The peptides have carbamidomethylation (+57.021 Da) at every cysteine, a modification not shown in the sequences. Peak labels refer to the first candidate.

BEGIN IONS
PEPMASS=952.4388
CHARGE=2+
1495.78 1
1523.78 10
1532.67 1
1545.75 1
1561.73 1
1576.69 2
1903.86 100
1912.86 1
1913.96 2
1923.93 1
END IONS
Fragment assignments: p = 1903.86
Peptide call: [-17.0265]-QESLKSPEEEDQQAFR (prob. 60%) / something else (prob. 40%)
Measured neutral mass: 1902.863 Da

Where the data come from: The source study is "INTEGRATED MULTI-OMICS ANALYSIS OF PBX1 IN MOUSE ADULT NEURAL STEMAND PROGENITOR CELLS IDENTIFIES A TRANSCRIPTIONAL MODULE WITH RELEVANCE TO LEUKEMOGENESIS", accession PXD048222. The sample under study is from Mus musculus. Proteins lysed in SDS/urea, reduced with TCEP, alkylated with iodoacetamide, digested on S-Trap micro columns with trypsin/Lys-C, desalted on C18 SPE; LC-MS/MS on timsTOF Pro 2; replicate 1 in one batch, replicates 2-3 in a second batch. Protease used: trypsin. Measurements were performed with timsTOF Pro 2 as the instrument. The peak lists were processed by MaxQuant, which moves fragments of known charge to their 1+ m/z.